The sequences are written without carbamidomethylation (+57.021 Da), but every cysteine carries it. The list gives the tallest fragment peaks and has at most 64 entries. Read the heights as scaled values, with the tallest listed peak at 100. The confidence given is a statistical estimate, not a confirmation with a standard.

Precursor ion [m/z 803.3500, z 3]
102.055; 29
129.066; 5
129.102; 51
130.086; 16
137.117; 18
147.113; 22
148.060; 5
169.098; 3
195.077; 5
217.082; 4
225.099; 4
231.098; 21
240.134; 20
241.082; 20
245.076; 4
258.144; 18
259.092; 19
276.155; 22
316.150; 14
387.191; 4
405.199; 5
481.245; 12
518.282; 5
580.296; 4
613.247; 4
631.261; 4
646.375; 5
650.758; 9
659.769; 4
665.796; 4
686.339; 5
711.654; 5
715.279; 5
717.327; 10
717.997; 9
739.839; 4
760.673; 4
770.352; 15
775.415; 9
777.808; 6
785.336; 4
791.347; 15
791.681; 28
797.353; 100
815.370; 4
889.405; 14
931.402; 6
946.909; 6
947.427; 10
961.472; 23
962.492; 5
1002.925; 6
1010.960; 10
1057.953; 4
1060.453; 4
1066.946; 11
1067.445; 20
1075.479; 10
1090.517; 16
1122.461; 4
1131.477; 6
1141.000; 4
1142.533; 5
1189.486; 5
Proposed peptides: {"EEEKDKGDEEEEGEEKLEEK": "99%"}
Elemental formula: C97H154N24O47; Theoretical neutral mass: 2407.0398 Da; Matched intensity: 72%; Backbone bonds with an ion: 15 of 19; Neutral mass: 2407.028 Da; Residues whose order the peaks leave open: K6-D8, G13-E14
Matched peaks:
mz,ion
797.35,precursor-H2O(3+)
129.10,y1-H2O
102.06,a1
961.47,y8
147.11,y1
276.16,y2
231.10,a2
1067.45,b18(2+) M+1
241.08,b2-H2O
259.09,b2
258.14,y2-H2O
130.09,y1-NH3
1090.52,y9
889.41,y15(2+)
481.25,y8(2+)
1066.95,b18(2+)
717.33,y18(3+)
1075.48,y18(2+)
1010.96,y17(2+)
650.76,b11-H2O(2+)
775.42,y6
1131.48,b19(2+)
931.40,b8
946.91,y16(2+)
518.28,y4
715.28,b12-H2O(2+)
1189.49,b10
646.38,y5
405.20,y3
631.26,b5
1057.95,b18-H2O(2+)
613.25,b5-H2O
665.80,y11-H2O(2+)
1122.46,b19-H2O(2+)
659.77,b11(2+)
245.08,int. DE
1060.45,b9
387.19,y3-H2O
217.08,int. DE-CO

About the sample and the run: This one is from Homo sapiens. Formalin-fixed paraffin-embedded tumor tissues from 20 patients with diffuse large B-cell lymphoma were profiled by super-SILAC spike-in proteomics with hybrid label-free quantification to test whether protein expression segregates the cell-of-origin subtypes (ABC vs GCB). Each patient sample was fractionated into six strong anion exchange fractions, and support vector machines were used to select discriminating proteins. Experimental condition: material: formalin-fixed paraffin-embedded tumor tissue; clinical group: diffuse large B-cell lymphoma; mixed: patient tumor and super-SILAC cell line standard; extract: tryptic peptides, strong anion exchange fractionation. The enzyme used for digestion was trypsin. Dissociation method: HCD.